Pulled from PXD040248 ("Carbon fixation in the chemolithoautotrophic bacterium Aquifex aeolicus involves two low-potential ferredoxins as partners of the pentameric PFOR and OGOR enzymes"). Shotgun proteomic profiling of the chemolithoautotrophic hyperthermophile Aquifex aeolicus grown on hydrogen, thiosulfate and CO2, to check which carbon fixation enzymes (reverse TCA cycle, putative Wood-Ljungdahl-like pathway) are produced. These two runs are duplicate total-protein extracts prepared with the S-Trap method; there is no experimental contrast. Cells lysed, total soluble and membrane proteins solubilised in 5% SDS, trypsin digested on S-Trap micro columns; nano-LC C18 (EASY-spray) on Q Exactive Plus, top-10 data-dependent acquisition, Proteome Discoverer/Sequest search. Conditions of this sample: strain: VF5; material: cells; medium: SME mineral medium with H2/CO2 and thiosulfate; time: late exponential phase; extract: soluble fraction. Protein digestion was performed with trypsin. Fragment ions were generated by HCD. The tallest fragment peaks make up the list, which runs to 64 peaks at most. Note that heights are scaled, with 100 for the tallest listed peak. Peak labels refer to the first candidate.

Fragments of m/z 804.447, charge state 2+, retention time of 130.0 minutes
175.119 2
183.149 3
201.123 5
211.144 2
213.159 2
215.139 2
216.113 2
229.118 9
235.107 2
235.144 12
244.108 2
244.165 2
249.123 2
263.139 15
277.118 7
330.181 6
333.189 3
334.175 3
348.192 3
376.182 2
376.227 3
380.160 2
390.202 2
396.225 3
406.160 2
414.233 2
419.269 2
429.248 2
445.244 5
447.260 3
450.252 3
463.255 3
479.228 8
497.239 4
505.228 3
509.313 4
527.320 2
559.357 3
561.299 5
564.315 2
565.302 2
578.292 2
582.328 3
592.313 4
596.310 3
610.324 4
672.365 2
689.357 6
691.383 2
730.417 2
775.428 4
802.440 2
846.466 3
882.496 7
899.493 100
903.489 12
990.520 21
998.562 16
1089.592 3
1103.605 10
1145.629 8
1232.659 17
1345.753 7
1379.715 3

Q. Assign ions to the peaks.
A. [(175.12, "y(1)"), (561.30, "y(5)"), (689.36, "y(7)"), (802.44, "y(8)"), (899.49, "y(9)"), (450.25, "y(9)^2+"), (998.56, "y(10)"), (1145.63, "y(11)"), (1232.66, "y(12)"), (1345.75, "y(13)"), (263.14, "b(2)"), (463.26, "b(4)"), (610.32, "b(5)"), (564.32, "y(11)-H2O^2+"), (445.24, "b(4)-H2O"), (592.31, "b(5)-H2O"), (691.38, "b(6)-H2O"), (235.14, "a(2)"), (582.33, "a(5)"), (183.15, "int(PL-CO)"), (201.12, "int(LS)"), (211.14, "int(PL)"), (213.16, "int(VL)"), (235.11, "int(SF)"), (330.18, "int(LSF-H2O)"), (334.18, "int(SFV)"), (348.19, "int(LSF)"), (447.26, "int(VLSF)")]

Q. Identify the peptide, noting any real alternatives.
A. YVLSFVPLGAPTSTR (confidence 90%)

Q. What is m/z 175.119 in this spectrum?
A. The signal at m/z 175.119 corresponds to y(1), namely the last residue (R), charge 1+.

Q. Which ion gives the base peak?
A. m/z 899.493 = y(9); the last 9 residues (PLGAPTSTR), charge 1+.